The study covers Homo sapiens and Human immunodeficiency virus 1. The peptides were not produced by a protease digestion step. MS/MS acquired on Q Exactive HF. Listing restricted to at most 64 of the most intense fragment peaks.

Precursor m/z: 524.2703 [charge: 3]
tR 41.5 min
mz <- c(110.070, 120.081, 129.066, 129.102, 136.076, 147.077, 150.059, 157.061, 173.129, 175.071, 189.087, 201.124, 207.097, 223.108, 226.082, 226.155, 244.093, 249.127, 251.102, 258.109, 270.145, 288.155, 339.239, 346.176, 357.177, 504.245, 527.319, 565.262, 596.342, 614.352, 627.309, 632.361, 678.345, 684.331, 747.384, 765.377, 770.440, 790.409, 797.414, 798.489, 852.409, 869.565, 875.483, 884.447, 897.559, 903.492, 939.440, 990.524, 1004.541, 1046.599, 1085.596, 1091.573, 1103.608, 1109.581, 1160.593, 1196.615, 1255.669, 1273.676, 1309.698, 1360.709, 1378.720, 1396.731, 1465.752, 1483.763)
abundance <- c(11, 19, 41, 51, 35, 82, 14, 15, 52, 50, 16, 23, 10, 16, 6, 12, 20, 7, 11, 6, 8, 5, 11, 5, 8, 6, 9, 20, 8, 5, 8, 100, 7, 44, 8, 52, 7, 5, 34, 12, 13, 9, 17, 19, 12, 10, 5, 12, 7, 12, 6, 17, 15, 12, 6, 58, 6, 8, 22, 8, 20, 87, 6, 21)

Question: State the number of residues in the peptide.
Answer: 15 residues in total.

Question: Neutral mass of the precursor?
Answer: 1569.789 Da, i.e. (m/z − 1.00728) × 3.

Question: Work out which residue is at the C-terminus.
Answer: Serine, S.

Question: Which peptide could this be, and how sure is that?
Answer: SSSISSFKDPKISTS
Confidence in the match: 99%
Not ruled out: none

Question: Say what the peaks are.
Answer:
Imm-F: 120.081
a2+: 147.077
b2-H2O+: 157.061
internal SI-CO: 173.129
b2+: 175.071
y2-H2O+: 189.087
internal SI: 201.124
y2+: 207.097
internal PK: 226.155
b3-H2O+: 244.093
internal SSI-H2O: 270.145
internal SSI: 288.155
internal PKI: 339.239
b4-H2O+: 357.177
internal PKIST: 527.319
y6-H2O+: 614.352
y6+: 632.361
y7+: 747.384
y8+: 875.483
b9+: 939.440
y9-H2O+: 1004.541
y10-H2O+: 1091.573
y10+: 1109.581
y11+: 1196.615
y12+: 1309.698
y13-H2O+: 1378.720
y13+: 1396.731
b14+: 1465.752
y14+: 1483.763

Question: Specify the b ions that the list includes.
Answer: b2, b9 and b14.

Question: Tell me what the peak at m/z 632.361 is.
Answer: m/z 632.361 corresponds to y6+, i.e. the last 6 residues (PKISTS), charge 1+.

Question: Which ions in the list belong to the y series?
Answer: y2, y6, y7, y8, y10, y11, y12, y13 and y14.